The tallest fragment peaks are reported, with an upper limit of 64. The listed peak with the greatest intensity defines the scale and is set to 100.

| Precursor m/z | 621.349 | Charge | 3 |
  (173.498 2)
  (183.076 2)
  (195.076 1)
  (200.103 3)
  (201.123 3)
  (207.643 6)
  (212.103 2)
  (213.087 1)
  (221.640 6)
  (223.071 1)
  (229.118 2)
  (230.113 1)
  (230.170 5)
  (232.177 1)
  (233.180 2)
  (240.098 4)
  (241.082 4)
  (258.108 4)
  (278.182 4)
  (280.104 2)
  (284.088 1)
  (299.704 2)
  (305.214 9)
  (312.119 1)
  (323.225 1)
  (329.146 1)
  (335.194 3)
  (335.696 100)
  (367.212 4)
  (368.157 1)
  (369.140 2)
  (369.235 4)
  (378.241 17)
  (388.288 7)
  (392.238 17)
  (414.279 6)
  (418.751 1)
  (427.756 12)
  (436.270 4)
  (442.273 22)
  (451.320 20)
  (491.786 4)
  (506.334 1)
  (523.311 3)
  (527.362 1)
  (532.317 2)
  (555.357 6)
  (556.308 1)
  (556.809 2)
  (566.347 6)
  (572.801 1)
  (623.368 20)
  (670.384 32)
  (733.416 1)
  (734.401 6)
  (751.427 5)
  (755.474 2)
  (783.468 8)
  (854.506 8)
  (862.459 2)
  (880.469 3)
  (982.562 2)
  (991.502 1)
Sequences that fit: {"[+304.2071]-HLDIAQEQGDK[+304.2071]": "very high, 99%"}
Monoisotopic mass: 1861.0191 Da; Matched intensity: 81%; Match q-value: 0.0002; Source protein: G-protein-signaling modulator 1 (Gpsm1, Q9R080); Precursor neutral mass: 1861.025 Da; Order not shown by the fragments: none
Fragment ions:
335.696: b3^2
670.384: b3
442.273: b1
451.320: y1
623.368: y3
392.238: b4^2
427.756: b5^2
305.214: intact tag
783.468: b4
854.506: b5
566.347: y2
555.357: b2
221.640: b1^2
734.401: y4-NH3
414.279: a1
751.427: y4
240.098: internal QE-H2O
278.182: b2^2
367.212: y4-H2O^2
491.786: b6^2
258.108: internal QE
880.469: y5
200.103: internal AQ
201.123: internal LD-CO
755.474: a4
229.118: internal LD
862.459: y5-H2O
556.809: b7^2 M+1
982.562: b6
329.146: internal AQE
733.416: y4-H2O
556.308: b7^2
418.751: b5-H2O^2
991.502: y6-NH3
527.362: a2
230.113: internal QE-CO

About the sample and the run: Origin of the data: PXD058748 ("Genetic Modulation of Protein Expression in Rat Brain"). Taxonomy: Rattus norvegicus. Experimental condition: material: whole brain. Cleaved with trypsin. Spectra were recorded on Orbitrap Fusion using HCD fragmentation.